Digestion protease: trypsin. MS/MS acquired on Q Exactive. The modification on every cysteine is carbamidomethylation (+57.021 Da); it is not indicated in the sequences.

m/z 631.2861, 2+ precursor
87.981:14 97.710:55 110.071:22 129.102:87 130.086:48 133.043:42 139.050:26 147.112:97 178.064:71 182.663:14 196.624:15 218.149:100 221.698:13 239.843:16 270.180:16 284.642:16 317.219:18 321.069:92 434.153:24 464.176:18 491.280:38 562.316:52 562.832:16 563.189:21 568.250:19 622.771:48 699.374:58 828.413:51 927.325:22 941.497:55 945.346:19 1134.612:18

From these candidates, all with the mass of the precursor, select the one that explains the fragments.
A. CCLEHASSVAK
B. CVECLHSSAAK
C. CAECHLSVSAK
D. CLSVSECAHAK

Option A.

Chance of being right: 99%
Fragment assignments:
110.071 imm H
129.102 y1-H2O
130.086 y1-NH3
133.043 a1
147.112 y1
218.149 y2
317.219 y3
321.069 b2
434.153 b3
464.176 b8-H2O^2
491.280 y5
562.316 y6
563.189 b4
622.771 precursor-NH3^2
699.374 y7
828.413 y8
927.325 b8-H2O
941.497 y9
945.346 b8